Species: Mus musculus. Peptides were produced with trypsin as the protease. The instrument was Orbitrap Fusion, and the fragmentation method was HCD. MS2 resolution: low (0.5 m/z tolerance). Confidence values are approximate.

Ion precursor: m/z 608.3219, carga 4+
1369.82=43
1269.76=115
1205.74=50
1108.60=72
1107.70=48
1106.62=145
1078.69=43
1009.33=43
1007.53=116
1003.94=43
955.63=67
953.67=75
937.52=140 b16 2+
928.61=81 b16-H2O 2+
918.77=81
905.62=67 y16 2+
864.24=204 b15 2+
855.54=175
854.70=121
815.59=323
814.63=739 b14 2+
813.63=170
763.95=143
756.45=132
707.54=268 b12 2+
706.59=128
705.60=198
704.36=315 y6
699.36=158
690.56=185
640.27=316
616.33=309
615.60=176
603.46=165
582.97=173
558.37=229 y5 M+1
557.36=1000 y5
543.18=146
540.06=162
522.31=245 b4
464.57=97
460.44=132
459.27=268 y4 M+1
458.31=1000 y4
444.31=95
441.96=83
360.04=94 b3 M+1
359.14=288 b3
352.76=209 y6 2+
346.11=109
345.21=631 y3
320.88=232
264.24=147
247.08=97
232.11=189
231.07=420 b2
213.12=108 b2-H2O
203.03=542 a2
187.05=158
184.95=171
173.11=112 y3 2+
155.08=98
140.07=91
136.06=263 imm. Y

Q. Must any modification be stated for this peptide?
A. Yes, the peptide bears oxidation on M16.

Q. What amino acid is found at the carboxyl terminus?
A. Leucine or isoleucine, written L/I.

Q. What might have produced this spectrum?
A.
- TEQYVELHKGEVVDVM(ox)VIGRL	99%

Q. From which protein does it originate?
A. Gephyrin (Gphn, Q8BUV3), residues 749 to 769.